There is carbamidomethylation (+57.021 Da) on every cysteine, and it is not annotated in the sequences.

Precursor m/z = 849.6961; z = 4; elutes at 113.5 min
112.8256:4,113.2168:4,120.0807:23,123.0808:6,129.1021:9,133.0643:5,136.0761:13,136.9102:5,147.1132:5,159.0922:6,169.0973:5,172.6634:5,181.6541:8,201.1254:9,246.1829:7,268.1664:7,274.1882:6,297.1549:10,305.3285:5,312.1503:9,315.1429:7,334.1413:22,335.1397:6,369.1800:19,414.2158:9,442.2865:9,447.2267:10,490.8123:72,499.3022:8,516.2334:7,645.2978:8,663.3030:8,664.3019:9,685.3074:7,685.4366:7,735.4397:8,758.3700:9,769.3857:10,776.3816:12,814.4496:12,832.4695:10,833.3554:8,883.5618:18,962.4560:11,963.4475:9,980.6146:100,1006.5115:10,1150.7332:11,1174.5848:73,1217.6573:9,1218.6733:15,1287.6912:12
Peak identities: {"147.1132": "y1 +K", "246.1829": "y2 +V", "883.5618": "y9", "442.2865": "y9²⁺", "980.6146": "y10 +P", "490.8123": "y10²⁺", "1150.7332": "y12 +GL", "1217.6573": "y26²⁺", "334.1413": "b3 +ADF", "447.2267": "b4 +L", "663.3030": "b6 +SE", "776.3816": "b7 +L", "962.4560": "b9 +DA", "129.1021": "y1-H2O", "645.2978": "b6-H2O", "758.3700": "b7-H2O", "169.0973": "internal-AP", "201.1254": "internal-LS", "268.1664": "internal-GLP", "297.1549": "internal-PAQ", "120.0807": "immonium F"}
First choice: ADFLSELDAPAQAGTESAVSGVEGLPPGSALLVVK
Reliability: fairly confident
Modifications: none
Chemical formula: C150H243N37O52
Error: +1.3 ppm
Matched intensity: 54%
Bonds covered: 10 of 34
Species: Mycobacterium tuberculosis
Stretches of unproven order: A1-F3, S5-E6, D8-A9, P10-E23, G24-L25, P27-V33

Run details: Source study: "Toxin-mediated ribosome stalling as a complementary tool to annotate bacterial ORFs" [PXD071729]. Sample organism: Mycobacterium tuberculosis H37Rv. Cleavage enzyme: trypsin. Data acquired on Orbitrap Eclipse.